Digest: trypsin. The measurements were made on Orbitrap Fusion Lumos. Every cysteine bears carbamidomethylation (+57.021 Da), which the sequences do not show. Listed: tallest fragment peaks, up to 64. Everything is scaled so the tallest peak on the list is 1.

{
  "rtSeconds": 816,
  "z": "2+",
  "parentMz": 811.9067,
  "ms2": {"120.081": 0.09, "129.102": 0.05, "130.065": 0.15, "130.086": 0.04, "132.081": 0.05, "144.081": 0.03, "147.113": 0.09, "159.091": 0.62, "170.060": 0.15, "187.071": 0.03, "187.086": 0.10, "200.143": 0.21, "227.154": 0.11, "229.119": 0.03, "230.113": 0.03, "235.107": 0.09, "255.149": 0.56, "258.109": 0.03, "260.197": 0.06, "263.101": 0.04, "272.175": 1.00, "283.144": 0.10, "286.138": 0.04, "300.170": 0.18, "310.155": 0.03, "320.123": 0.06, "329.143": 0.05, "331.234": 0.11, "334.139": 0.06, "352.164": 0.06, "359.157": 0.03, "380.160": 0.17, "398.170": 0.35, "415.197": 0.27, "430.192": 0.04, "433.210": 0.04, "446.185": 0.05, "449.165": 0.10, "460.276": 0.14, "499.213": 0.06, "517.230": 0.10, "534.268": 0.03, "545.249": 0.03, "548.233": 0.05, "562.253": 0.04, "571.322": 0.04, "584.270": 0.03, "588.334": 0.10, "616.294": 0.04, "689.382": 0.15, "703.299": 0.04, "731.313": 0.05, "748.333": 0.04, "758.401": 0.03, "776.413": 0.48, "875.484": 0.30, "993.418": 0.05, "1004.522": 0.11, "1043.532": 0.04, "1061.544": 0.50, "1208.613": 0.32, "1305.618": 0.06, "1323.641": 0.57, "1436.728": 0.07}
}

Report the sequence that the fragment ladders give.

Precursor m/z 811.9067, charge 2+, neutral mass 1621.799 Da.

y ladder from the C-terminus, baseline water + proton = 19.018:
y1 147.113: +128.095 = K
y2 260.197: +113.084 = L/I
y3 331.234: +71.037 = A
y4 460.276: +129.042 = E
y5 588.334: +128.058 = Q
y6 689.382: +101.048 = T
y7 776.413: +87.031 = S
y8 875.484: +99.071 = V
y9 1004.522: +129.038 = E
y10 1061.544: +57.022 = G
y11 1208.613: +147.069 = F
y12 1323.641: +115.028 = D
y13 1436.728: +113.087 = L/I
Subtract the last y ion from the whole peptide (MH+): 186.08 = W

For the b series, read from the N-terminus and start from a proton (1.007):
b2 300.170: +299.163 = a gap consistent with L/I + W
b3 415.197: +115.027 = D
b? 748.333: +333.136 = a gap consistent with F + W

It matches WLDFGEVSTQEALK, which is 1621.799 Da by calculation. The steps do not tell L from I, so the letters chosen there are not shown by the ladders.

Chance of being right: 0.99
Peak identities:
imm F 120.08
y1-H2O 129.10
y1-NH3 130.09
y1 147.11
imm W 159.09
int GE 187.07
int LD 229.12
int TQ 230.11
int DF-CO 235.11
int QE 258.11
y2 260.20
int DF 263.10
a2 272.18
int GEV 286.14
b2 300.17
int DFG 320.12
int QEA 329.14
y3 331.23
int FGE 334.14
int TQE 359.16
b3 415.20
int TQEA 430.19
int LDFG 433.21
int STQE 446.19
int DFGE 449.17
y4 460.28
y5 588.33
y6 689.38
b6 748.33
y7-H2O 758.40
y7 776.41
y8 875.48
y9 1004.52
y10-H2O 1043.53
y10 1061.54
y11 1208.61
y12 1323.64
y13 1436.73